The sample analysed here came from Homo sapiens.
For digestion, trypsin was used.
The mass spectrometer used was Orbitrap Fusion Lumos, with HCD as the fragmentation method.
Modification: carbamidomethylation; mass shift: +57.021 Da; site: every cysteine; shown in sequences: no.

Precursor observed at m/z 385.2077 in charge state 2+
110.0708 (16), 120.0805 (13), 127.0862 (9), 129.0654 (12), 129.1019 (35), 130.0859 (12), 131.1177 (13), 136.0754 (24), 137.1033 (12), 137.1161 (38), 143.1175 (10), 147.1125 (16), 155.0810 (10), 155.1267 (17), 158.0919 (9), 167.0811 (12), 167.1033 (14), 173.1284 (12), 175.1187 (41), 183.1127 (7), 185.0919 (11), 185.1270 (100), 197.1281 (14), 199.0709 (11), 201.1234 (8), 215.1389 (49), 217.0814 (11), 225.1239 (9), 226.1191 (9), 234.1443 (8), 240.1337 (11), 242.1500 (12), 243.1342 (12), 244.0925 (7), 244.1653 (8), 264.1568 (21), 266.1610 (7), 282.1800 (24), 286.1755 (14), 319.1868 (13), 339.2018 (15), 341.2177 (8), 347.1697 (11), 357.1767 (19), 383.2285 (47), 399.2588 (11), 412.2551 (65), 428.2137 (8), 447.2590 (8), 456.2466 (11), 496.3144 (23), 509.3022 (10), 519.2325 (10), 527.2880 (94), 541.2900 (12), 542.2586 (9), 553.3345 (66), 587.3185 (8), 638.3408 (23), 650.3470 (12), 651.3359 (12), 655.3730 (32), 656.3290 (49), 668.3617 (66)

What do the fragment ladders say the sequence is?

A neutral mass of 768.401 Da follows from the precursor at m/z 385.2077 with charge 2+.

y ladder as read from the C-terminus, with water plus a proton (19.018) as the base:
y1 185.1270: +166.1092 = R(+10.01)
y(n) 341.2177: +156.0907 = perhaps R, or G + V (order unknown)
y(n) 412.2551: +71.0374 = A
y(n) 527.2880: +115.0329 = D
y(n) 656.3290: +129.0410 = E
From the last y ion up to MH+: 113.08 = L/I

Sequence with mass gaps: LEDA<156.0907>R(+10.01). Any L could be I.

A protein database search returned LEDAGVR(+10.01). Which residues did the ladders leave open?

- GV: calculated 156.090, observed 156.0907
The peptide's calculated mass is 768.401 Da.

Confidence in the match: near certain, 99%
Peak assignments: y1 185.1270; a2 215.1389; b2-H2O 225.1239; b2 243.1342; int(DAG) 244.0925; y3 341.2177; y4 412.2551; y5 527.2880; y6 656.3290